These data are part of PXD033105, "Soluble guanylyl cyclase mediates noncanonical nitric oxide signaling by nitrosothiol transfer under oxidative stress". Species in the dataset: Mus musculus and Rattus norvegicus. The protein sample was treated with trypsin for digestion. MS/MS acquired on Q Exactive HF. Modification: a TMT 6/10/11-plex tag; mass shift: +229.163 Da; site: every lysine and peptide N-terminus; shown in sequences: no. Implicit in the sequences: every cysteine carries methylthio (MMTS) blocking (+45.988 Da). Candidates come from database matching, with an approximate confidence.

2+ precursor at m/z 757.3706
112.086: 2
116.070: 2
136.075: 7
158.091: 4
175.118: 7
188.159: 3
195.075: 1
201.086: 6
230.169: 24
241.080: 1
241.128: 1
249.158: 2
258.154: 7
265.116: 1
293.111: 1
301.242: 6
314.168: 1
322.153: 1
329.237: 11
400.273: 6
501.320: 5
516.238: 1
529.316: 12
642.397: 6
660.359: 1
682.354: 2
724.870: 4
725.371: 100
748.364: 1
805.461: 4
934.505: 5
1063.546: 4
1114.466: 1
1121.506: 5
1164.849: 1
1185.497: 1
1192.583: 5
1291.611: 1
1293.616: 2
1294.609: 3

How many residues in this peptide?
Peptide length = 10 residues.

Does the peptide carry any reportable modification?
Yes, oxidation on M9.

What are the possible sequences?
  VAELYEEEM[Oxidation]R 0.99

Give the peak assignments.
- 175.118: y1
- 322.153: y2
- 1114.466: y8
- 1185.497: y9
- 329.237: b1
- 400.273: b2
- 529.316: b3
- 642.397: b4
- 805.461: b5
- 934.505: b6
- 1063.546: b7
- 1192.583: b8
- 158.091: y1-NH3
- 258.154: y2-CH4SO
- 516.238: y4-CH4SO
- 1121.506: y9-CH4SO
- 301.242: a1
- 501.320: a3
- 725.371: prec-CH4SO(2+)
- 748.364: prec-H2O(2+)
- 314.168: internal AEL
- 112.086: R-NH3 immonium
- 136.075: Y immonium
- 230.169: tag ion

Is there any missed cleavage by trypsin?
Zero.